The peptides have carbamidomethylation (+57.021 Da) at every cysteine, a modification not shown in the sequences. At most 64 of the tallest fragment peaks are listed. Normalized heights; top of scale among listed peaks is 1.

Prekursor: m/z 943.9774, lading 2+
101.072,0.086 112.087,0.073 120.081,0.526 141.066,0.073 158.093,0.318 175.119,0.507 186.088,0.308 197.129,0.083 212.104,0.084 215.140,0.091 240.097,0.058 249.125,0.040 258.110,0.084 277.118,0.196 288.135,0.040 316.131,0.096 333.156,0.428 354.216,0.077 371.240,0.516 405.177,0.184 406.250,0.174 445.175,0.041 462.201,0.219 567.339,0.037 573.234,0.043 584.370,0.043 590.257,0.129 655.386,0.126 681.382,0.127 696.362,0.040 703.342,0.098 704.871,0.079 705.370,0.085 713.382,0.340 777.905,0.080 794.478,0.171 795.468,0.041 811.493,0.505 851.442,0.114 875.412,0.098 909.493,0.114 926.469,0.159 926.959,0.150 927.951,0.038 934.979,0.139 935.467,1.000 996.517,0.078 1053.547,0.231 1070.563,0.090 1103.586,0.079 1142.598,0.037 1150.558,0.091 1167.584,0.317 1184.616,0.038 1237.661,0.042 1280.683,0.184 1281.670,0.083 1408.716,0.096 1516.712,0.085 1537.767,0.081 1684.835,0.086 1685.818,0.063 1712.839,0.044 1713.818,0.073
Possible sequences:
* NAFEQLNGSDLNGRPVR 0.99
PTMs: none; Chemical formula: C79H127N27O27; Error: +0.4 ppm; Explained intensity: 82%; Bond coverage: 10 of 16; Taxon: Neurospora crassa
Assignments: 101.072 -> immonium Q | 112.087 -> immonium R-NH3 | 120.081 -> immonium F | 158.093 -> a2 | 175.119 -> y1 | 186.088 -> b2 | 197.129 -> PV internal | 240.097 -> EQ-H2O internal | 249.125 -> FE-CO internal | 258.110 -> EQ internal | 277.118 -> FE internal | 316.131 -> b3-NH3 | 333.156 -> b3 | 354.216 -> y3-NH3 | 371.240 -> y3 | 405.177 -> FEQ internal | 445.175 -> b4-NH3 | 462.201 -> b4 | 567.339 -> y5-NH3 | 573.234 -> b5-NH3 | 584.370 -> y5 | 590.257 -> b5 | 681.382 -> y6-NH3 | 703.342 -> b6 | 704.871 -> y13-NH3(2+) | 705.370 -> y13-NH3(2+) M+1 | 713.382 -> y13(2+) | 777.905 -> y14(2+) | 811.493 -> y7 | 851.442 -> y15(2+) | 909.493 -> y8-NH3 | 934.979 -> p-H2O(2+) | 935.467 -> p-NH3(2+) | 996.517 -> y9-NH3 | 1053.547 -> y10-NH3 | 1070.563 -> y10 | 1167.584 -> y11-NH3 | 1184.616 -> y11 | 1280.683 -> y12-NH3 | 1408.716 -> y13-NH3 | 1516.712 -> b14 | 1537.767 -> y14-NH3 | 1684.835 -> y15-NH3 | 1712.839 -> b16

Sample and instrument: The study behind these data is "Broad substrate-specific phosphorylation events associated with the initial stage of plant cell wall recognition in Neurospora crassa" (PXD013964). Sample source (organism): Neurospora crassa. Sample details: strain: FGSC 2489; genotype: wild type; medium: Vogel's salts, pre-grown on 2% sucrose; treatment: D-xylose; dose: 2 mM; time: 2 minute. Digestion protease: trypsin. The instrument in this experiment was Q Exactive.